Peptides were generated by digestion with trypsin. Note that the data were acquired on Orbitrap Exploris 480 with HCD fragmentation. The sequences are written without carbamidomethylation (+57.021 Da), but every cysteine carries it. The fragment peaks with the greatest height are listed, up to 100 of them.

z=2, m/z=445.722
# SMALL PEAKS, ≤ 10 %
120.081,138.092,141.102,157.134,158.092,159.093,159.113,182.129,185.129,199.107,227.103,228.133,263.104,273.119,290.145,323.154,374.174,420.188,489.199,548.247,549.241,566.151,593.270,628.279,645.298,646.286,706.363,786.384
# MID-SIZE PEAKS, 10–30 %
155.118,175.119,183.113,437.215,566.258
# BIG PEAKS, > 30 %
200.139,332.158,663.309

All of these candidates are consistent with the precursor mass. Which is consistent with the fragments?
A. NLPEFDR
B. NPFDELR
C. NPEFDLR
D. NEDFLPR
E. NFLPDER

Choose A, NLPEFDR.

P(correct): 99%
Peak annotations: 663.309 = y5; 200.139 = a2; 332.158 = y5++; 175.119 = y1; 566.258 = y4; 437.215 = y3; 227.103 = internal PE; 228.133 = b2; 199.107 = internal PE-CO; 646.286 = y5-NH3; 420.188 = y3-NH3; 489.199 = internal PEFD; 120.081 = Imm-F; 645.298 = y5-H2O; 548.247 = y4-H2O; 273.119 = y2-NH3; 323.154 = y5-H2O++; 158.092 = y1-NH3; 290.145 = y2; 263.104 = internal FD